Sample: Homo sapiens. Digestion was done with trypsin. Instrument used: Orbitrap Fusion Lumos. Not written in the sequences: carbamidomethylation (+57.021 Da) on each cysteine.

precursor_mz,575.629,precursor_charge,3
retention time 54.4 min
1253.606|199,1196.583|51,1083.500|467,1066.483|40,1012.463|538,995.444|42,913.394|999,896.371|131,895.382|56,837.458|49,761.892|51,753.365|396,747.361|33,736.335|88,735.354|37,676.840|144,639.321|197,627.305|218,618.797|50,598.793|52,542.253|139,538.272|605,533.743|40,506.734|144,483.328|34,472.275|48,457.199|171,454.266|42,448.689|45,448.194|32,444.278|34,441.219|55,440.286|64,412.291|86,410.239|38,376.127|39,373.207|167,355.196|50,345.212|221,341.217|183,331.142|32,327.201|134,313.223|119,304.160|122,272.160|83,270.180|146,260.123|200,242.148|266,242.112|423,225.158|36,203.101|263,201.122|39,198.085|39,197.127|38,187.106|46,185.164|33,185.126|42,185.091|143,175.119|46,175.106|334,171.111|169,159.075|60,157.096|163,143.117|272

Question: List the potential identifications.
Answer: {"TTGLVGLAVCNTPHER": "99%"}

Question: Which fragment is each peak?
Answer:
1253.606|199 [y11],1196.583|51 [y10],1083.500|467 [y9],1066.483|40 [y9-NH3],1012.463|538 [y8],995.444|42 [y8-NH3],913.394|999 [y7],896.371|131 [y7-NH3],895.382|56 [y7-H2O],837.458|49 [?],761.892|51 [y14²⁺],753.365|396 [y6],747.361|33 [?],736.335|88 [y6-NH3],735.354|37 [y6-H2O],676.840|144 [y12²⁺],639.321|197 [y5],627.305|218 [y11²⁺],618.797|50 [y11-NH3²⁺],598.793|52 [y10²⁺],542.253|139 [y9²⁺],538.272|605 [y4],533.743|40 [y9-NH3²⁺],506.734|144 [y8²⁺],483.328|34 [?],472.275|48 [b5],457.199|171 [y7²⁺],454.266|42 [b5-H2O],448.689|45 [y7-NH3²⁺],448.194|32 [y7-H2O²⁺],444.278|34 [a5],441.219|55 [y3],440.286|64 [?],412.291|86 [?],410.239|38 [?],376.127|39 [internal-CNT],373.207|167 [b4],355.196|50 [b4-H2O],345.212|221 [a4],341.217|183 [internal-VGLA],331.142|32 [internal-AVC],327.201|134 [internal-GLVG],313.223|119 [?],304.160|122 [y2],272.160|83 [internal-TGL],270.180|146 [internal-GLV],260.123|200 [b3],242.148|266 [internal-GLA],242.112|423 [b3-H2O],225.158|36 [?],203.101|263 [b2],201.122|39 [?],198.085|39 [?],197.127|38 [?],187.106|46 [?],185.164|33 [?],185.126|42 [internal-LA],185.091|143 [b2-H2O],175.119|46 [y1],175.106|334 [a2],171.111|169 [internal-GL],159.075|60 [internal-TG],157.096|163 [internal-VG],143.117|272 [internal-GL-CO]

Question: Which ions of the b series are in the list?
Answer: b2, b3, b4 and b5.

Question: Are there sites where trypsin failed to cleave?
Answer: Missed cleavages: none.

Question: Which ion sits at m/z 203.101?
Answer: The m/z 203.101 peak is b2, meaning the first 2 residues (TT), charge 1+.